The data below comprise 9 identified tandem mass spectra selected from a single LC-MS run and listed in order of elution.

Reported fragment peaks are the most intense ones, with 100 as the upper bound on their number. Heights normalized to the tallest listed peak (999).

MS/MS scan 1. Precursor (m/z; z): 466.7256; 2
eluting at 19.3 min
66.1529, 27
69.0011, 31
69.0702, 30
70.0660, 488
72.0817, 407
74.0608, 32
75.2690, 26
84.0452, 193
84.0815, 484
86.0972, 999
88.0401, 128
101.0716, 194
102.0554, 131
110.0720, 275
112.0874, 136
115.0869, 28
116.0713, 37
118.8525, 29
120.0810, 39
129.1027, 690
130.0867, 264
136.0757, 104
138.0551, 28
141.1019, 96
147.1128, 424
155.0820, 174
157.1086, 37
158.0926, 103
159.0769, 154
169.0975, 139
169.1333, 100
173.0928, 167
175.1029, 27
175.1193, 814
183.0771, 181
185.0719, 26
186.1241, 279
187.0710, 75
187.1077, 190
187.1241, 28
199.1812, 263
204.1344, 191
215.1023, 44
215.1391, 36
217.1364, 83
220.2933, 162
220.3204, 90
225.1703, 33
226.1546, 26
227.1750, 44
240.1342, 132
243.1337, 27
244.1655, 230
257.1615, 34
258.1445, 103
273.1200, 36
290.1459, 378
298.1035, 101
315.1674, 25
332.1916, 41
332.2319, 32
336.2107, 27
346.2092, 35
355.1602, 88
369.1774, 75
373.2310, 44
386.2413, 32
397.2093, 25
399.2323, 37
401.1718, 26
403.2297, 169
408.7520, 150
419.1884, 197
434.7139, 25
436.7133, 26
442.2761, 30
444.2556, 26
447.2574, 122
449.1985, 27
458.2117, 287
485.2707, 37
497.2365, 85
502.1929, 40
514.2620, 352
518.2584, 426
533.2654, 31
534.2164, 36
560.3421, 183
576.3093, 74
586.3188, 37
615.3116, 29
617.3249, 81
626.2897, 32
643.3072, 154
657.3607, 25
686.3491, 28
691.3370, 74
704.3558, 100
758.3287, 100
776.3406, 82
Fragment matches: immonium E-H2O (84.0452) | immonium L/I (86.0972) | immonium D (88.0401) | immonium E (102.0554) | immonium R-NH3 (112.0874) | y(1)-H2O (157.1086) | y(1)-NH3 (158.0926) | y(1) (175.1193) | y(2)-NH3 (273.1200) | y(2) (290.1459) | b(3) (399.2323) | y(3) (419.1884) | precursor-NH3 2+ (458.2117) | b(4)-NH3 (497.2365) | b(4) (514.2620) | y(4) (534.2164) | a(5) (615.3116) | b(5) (643.3072) | b(6) (758.3287) | y(6) (776.3406)
Hits: {"RLEDEDR": "firm, 99%"}
Observed mass: 931.437 Da

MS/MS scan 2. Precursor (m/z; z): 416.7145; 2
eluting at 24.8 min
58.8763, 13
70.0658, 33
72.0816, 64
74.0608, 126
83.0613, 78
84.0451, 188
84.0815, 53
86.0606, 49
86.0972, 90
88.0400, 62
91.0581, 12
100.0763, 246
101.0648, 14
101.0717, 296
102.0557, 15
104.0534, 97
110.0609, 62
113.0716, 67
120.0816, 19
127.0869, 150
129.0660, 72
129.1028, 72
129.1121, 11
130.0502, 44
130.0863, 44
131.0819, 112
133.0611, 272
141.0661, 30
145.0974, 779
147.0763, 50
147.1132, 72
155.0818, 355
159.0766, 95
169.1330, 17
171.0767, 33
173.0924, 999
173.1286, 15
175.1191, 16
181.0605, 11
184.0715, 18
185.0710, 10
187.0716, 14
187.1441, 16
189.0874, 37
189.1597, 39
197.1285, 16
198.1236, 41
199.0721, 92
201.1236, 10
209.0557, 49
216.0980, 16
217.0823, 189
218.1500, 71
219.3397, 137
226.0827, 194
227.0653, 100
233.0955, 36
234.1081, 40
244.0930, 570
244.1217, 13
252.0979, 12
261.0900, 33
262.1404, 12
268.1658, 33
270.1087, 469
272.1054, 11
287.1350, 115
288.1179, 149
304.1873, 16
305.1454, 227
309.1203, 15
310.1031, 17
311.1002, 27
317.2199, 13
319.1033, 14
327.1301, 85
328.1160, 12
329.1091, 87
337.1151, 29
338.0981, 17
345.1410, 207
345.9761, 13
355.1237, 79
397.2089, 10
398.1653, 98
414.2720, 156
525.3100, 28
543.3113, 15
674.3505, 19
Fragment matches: immonium P (70.0658) | immonium V (72.0816) | immonium T (74.0608) | immonium E-H2O (84.0451) | immonium K-NH3 (84.0815) | immonium E (102.0557) | immonium M (104.0534) | y(1)-H2O (129.1028) | y(1)-NH3 (130.0863) | a(2) (131.0819) | b(2)-H2O (141.0661) | y(1) (147.1132) | b(2) (159.0766) | y(2)-NH3 (201.1236) | y(2) (218.1500) | b(3)-H2O (272.1054) | y(3) (317.2199) | y(4) (414.2720) | y(5) (543.3113) | y(6) (674.3505)
Hits: {"GTMEPVAK": "good, 90%"}
Observed mass: 831.414 Da

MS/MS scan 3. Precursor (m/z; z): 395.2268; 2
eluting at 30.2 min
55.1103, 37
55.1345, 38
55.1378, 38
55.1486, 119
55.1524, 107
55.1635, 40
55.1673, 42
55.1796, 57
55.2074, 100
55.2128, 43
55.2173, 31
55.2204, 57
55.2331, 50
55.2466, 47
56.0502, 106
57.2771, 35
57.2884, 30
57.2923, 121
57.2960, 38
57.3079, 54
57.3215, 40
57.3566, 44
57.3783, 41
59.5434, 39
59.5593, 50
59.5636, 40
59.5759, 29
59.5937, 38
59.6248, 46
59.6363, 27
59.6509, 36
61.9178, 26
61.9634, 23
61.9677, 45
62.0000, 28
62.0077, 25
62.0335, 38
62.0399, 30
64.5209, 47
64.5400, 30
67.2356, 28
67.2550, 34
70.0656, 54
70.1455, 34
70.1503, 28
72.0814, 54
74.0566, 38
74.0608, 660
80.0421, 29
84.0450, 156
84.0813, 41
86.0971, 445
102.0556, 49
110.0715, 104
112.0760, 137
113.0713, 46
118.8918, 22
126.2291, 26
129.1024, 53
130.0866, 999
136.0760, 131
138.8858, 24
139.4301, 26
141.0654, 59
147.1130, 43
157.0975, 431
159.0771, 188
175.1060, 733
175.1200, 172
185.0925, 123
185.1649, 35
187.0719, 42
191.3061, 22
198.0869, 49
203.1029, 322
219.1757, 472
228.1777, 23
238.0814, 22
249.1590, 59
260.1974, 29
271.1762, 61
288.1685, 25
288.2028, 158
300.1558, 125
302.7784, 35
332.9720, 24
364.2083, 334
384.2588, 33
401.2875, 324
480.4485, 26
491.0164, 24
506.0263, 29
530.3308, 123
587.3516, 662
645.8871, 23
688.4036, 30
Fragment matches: a(1) (74.0608) | immonium E-H2O (84.0450) | immonium L/I (86.0971) | immonium E (102.0556) | a(2) (175.1060) | y(1) (175.1200) | b(2)-H2O (185.0925) | b(2) (203.1029) | y(2)-NH3 (271.1762) | y(2) (288.2028) | GEL internal (300.1558) | y(3)-NH3 (384.2588) | y(3) (401.2875) | y(4) (530.3308) | y(5) (587.3516) | y(6) (688.4036)
Hits: {"TTGELIR": "firm, 99%"}
Observed mass: 788.439 Da

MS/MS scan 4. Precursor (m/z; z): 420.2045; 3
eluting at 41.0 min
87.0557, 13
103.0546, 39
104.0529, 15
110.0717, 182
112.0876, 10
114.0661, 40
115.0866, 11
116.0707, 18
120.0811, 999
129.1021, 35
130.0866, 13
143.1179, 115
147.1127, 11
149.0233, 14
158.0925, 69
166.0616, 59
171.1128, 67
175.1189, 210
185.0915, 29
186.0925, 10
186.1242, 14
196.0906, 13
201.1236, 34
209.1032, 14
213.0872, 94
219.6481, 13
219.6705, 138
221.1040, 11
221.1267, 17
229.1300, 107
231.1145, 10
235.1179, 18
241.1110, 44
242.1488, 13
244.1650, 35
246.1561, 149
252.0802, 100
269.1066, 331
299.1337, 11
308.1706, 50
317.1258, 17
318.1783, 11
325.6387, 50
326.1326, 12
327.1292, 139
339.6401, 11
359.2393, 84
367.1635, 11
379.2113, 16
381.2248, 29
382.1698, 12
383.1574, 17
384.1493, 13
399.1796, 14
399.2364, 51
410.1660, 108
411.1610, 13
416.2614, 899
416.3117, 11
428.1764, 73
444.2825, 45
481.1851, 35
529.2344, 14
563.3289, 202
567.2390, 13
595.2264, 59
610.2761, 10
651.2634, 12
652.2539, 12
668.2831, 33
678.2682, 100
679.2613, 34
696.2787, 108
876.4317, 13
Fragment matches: immonium N (87.0557) | immonium M (104.0529) | immonium H (110.0717) | immonium R-NH3 (112.0876) | immonium F (120.0811) | GL-CO internal (143.1179) | y(1)-NH3 (158.0925) | GL internal (171.1128) | y(1) (175.1189) | PD-CO internal (185.0915) | PD-CO internal isotope (186.0925) | PD internal (213.0872) | y(2)-NH3 (229.1300) | HP internal (235.1179) | a(2) (241.1110) | GLA internal (242.1488) | y(2) (246.1561) | b(2) (269.1066) | FGL internal (318.1783) | PDN internal (327.1292) | b(6)-H2O 2+ (339.6401) | y(3) (359.2393) | y(4)-NH3 (399.2364) | y(4) (416.2614) | PDNT internal (428.1764) | b(4) (481.1851) | y(5) (563.3289) | b(5) (595.2264) | a(6) (668.2831) | b(6)-H2O (678.2682) | b(6) (696.2787)
Hits: {"MHPDNTFGLAR": "firm, 99%"}
Observed mass: 1257.592 Da

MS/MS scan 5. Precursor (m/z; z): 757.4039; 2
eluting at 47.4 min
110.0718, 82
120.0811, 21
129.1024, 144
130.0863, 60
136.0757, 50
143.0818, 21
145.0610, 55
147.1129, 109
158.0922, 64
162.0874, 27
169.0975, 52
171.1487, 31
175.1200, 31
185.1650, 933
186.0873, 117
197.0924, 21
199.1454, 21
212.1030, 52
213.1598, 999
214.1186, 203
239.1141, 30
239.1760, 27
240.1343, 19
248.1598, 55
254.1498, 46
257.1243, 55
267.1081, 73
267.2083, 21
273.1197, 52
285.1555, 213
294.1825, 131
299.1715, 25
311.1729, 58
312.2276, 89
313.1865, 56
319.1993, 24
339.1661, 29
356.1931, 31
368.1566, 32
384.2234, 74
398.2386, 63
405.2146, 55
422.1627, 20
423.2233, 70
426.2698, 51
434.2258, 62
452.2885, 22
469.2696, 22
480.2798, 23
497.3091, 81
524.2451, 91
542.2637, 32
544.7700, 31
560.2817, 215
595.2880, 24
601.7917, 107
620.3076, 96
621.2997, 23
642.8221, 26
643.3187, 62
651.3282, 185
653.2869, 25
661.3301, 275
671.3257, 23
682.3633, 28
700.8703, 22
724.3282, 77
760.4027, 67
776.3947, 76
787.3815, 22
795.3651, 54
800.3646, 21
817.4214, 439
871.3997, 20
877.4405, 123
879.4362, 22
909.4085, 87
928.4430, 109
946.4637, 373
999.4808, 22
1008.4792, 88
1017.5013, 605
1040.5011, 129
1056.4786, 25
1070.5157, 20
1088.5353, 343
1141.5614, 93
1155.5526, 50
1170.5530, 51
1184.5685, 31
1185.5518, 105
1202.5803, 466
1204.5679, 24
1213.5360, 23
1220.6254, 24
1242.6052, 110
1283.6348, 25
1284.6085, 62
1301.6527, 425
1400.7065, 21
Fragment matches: immonium H (110.0718) | immonium F (120.0811) | y(1)-H2O (129.1024) | y(1)-NH3 (130.0863) | AA internal (143.0818) | y(1) (147.1129) | NA-CO internal (158.0922) | VV-CO internal (171.1487) | a(2) (185.1650) | NA internal (186.0873) | VV internal (199.1454) | b(2) (213.1598) | VN internal (214.1186) | TH internal (239.1141) | NAA internal (257.1243) | HE internal (267.1081) | VNA internal (285.1555) | y(2) (294.1825) | b(3) (312.2276) | VVN internal (313.1865) | VNAA internal (356.1931) | THE internal (368.1566) | VVNA internal (384.2234) | y(3)-H2O (405.2146) | y(3) (423.2233) | b(4) (426.2698) | b(5)-NH3 (480.2798) | b(5) (497.3091) | y(10) 2+ (544.7700) | y(4) (560.2817) | y(11) 2+ (601.7917) | y(12)-NH3 2+ (642.8221) | y(5)-H2O (643.3187) | y(12) 2+ (651.3282) | y(5) (661.3301) | y(13) 2+ (700.8703) | y(6) (760.4027) | y(7) (817.4214) | y(8)-H2O (928.4430) | y(8) (946.4637) | y(9)-H2O (999.4808) | y(9) (1017.5013) | y(10)-H2O (1070.5157) | y(10) (1088.5353) | y(11)-H2O (1184.5685) | y(11)-NH3 (1185.5518) | y(11) (1202.5803) | b(12) (1220.6254) | y(12)-H2O (1283.6348) | y(12)-NH3 (1284.6085) | y(12) (1301.6527) | y(13) (1400.7065)
Hits: {"IVVNAAEGVTHEFK": "firm, 99%"}
Observed mass: 1512.793 Da

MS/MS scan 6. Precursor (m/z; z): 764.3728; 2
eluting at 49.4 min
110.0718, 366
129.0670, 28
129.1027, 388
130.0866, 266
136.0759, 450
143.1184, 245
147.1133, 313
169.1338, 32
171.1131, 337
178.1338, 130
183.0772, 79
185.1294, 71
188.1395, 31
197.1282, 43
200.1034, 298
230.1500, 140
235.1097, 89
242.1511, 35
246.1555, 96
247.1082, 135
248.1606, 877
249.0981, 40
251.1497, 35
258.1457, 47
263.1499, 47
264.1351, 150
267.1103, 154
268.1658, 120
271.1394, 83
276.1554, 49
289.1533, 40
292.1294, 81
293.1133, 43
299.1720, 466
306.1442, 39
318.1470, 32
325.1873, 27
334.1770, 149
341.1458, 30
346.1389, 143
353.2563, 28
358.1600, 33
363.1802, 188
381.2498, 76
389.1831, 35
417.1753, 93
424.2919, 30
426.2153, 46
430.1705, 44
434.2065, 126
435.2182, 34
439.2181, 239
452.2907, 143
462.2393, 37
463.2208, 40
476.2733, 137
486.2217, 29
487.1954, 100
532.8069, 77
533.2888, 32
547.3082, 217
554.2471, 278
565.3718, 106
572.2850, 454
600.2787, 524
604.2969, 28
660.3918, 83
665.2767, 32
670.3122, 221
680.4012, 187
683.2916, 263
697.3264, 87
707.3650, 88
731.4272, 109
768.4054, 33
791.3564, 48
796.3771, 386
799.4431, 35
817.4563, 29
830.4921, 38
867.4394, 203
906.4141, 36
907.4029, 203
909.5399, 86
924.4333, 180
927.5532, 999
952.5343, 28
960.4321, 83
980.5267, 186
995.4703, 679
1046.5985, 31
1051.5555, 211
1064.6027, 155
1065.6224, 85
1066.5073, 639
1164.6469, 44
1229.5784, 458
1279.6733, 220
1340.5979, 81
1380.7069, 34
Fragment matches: y(1)-H2O (129.1027) | y(1)-NH3 (130.0866) | immonium Y (136.0759) | a(2) (143.1184) | y(1) (147.1133) | b(2) (171.1131) | y(2)-H2O (258.1457) | AAQ internal (271.1394) | y(2) (276.1554) | b(3) (299.1720) | YAA internal (306.1442) | LED internal (358.1600) | AQYA internal (434.2065) | y(3) (439.2181) | b(4) (462.2393) | QLED internal (486.2217) | y(4) (554.2471) | y(5)-H2O (665.2767) | y(11)-H2O 2+ (670.3122) | y(5) (683.2916) | y(6) (796.3771) | y(7)-H2O (906.4141) | y(7)-NH3 (907.4029) | y(7) (924.4333) | y(8) (995.4703) | y(9) (1066.5073) | y(10) (1229.5784) | y(11)-NH3 (1340.5979)
Hits: {"VAQYAAQLEDYEK": "firm, 99%"}
Observed mass: 1526.731 Da
Likely interfering peptide: LGYEHPVAIALDTK, 2+, precursor 763.92. Ions: y(2) (248.1606) | b(3) (334.1770) | b(4) (463.2208) | y(4) (476.2733) | y(5) (547.3082) | b(5) (600.2787) | y(6) (660.3918) | y(7) (731.4272) | b(8) (867.4394) | y(9) (927.5532) | b(9) (980.5267) | b(10) (1051.5555) | b(11) (1164.6469) | b(12) (1279.6733)

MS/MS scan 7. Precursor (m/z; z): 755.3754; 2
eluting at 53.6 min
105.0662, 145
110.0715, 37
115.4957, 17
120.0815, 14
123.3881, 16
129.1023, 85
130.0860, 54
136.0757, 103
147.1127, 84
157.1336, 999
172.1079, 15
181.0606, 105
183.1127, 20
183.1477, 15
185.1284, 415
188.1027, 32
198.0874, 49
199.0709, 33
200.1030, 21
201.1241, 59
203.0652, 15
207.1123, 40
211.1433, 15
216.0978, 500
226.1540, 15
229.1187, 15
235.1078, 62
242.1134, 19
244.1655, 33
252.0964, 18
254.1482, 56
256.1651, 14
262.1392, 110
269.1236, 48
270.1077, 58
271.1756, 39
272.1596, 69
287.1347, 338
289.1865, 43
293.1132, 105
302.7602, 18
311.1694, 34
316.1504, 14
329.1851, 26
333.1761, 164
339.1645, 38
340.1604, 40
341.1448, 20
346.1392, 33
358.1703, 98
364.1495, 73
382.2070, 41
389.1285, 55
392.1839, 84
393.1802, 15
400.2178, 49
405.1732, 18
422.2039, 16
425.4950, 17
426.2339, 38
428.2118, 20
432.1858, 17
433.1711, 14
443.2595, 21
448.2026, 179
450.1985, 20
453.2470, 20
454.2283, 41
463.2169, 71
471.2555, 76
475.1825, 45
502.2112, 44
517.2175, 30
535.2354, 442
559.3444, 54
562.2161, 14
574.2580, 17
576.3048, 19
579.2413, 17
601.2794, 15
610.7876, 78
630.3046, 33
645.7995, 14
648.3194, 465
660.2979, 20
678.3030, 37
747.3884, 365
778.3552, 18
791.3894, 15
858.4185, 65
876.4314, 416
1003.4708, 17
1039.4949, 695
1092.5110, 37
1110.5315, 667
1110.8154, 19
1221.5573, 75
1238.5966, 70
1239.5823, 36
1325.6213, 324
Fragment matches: y(1)-H2O (129.1023) | y(1)-NH3 (130.0860) | immonium Y (136.0757) | y(1) (147.1127) | a(2) (157.1336) | QA-CO internal (172.1079) | IS-H2O internal (183.1127) | b(2) (185.1284) | SQ-CO internal (188.1027) | SQ-H2O internal (198.0874) | QA internal (200.1030) | IS internal (201.1241) | SD internal (203.0652) | AY-CO internal (207.1123) | SQ internal (216.0978) | EV internal (229.1187) | AY internal (235.1078) | a(3) (244.1655) | b(3)-H2O (254.1482) | y(2) (262.1392) | SQA-H2O internal (269.1236) | b(3) (272.1596) | SQA internal (287.1347) | YE internal (293.1132) | y(3)-NH3 (316.1504) | y(3) (333.1761) | AYE-H2O internal (346.1392) | AYE internal (364.1495) | b(4)-H2O (382.2070) | SDAD internal (389.1285) | YEV internal (392.1839) | b(4) (400.2178) | a(5) (443.2595) | y(4) (448.2026) | SQAY internal (450.1985) | b(5)-H2O (453.2470) | b(5)-NH3 (454.2283) | AYEV internal (463.2169) | b(5) (471.2555) | y(5) (535.2354) | y(11)-H2O 2+ (610.7876) | y(6)-H2O (630.3046) | y(6) (648.3194) | y(7) (747.3884) | y(8)-H2O (858.4185) | y(8) (876.4314) | y(9) (1039.4949) | y(10)-H2O (1092.5110) | y(10) (1110.5315) | y(11)-NH3 (1221.5573) | y(11) (1238.5966) | y(12) (1325.6213)
Hits: {"AISQAYEVLSDADK": "firm, 99%"}
Observed mass: 1508.736 Da

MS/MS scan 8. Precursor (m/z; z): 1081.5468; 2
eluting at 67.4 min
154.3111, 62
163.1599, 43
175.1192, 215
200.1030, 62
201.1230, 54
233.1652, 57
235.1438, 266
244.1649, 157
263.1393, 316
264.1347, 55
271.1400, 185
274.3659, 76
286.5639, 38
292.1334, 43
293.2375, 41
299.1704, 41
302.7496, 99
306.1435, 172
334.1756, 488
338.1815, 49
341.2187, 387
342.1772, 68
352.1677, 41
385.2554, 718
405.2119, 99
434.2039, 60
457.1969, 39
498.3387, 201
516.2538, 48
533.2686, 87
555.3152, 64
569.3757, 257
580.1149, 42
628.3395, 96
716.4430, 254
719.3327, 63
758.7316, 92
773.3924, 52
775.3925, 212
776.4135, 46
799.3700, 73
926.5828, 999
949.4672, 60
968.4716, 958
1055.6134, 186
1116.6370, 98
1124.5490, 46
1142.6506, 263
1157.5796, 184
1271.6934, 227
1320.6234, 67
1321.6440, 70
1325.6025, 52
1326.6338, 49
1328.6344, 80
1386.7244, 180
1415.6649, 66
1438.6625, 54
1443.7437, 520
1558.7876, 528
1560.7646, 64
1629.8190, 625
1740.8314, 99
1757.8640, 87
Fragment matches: y(1) (175.1192) | AQ internal (200.1030) | a(2) (235.1438) | b(2) (263.1393) | AAQ internal (271.1400) | YAA internal (306.1435) | b(3) (334.1756) | AAQA internal (342.1772) | y(3) (385.2554) | b(4) (405.2119) | YAAQ internal (434.2039) | y(4) (498.3387) | b(5) (533.2686) | y(5) (569.3757) | y(6) (716.4430) | b(7) (719.3327) | y(8) (926.5828) | y(9) (1055.6134) | y(10) (1142.6506) | y(11) (1271.6934) | y(12) (1386.7244) | y(13) (1443.7437) | y(14) (1558.7876) | y(15) (1629.8190) | y(16)-NH3 (1740.8314) | y(16) (1757.8640)
Hits: {"VYAAQADGDESEPIFALPLR": "firm, 99%"}
Observed mass: 2161.079 Da

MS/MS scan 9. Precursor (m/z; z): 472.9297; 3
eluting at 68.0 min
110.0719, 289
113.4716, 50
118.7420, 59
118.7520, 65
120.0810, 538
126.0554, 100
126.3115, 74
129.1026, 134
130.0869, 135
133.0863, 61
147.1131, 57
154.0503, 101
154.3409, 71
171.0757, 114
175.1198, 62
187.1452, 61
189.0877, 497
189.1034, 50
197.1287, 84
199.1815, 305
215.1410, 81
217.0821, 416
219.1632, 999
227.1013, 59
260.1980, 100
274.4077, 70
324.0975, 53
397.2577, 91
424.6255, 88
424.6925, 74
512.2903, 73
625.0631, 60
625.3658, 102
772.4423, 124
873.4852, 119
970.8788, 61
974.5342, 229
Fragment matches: immonium H (110.0719) | immonium F (120.0810) | y(1)-H2O (129.1026) | y(1)-NH3 (130.0869) | y(1) (147.1131) | IT-CO internal (187.1452) | a(2) (189.0877) | IT-H2O internal (197.1287) | IT internal (215.1410) | b(2) (217.0821) | y(2) (260.1980) | y(3) (397.2577) | y(4) (512.2903) | y(5) (625.3658) | y(6) (772.4423) | y(7) (873.4852) | y(8) (974.5342)
Hits: {"SELITTFLDHIK": "firm, 99%"}
Observed mass: 1415.767 Da

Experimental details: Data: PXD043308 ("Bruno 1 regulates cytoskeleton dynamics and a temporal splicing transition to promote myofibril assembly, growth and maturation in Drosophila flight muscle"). Derived from Drosophila melanogaster. Recorded for this sample: material: flight muscle. The peptides come from proteins digested with trypsin. MS2 spectra: HCD, acquired on Q Exactive HF.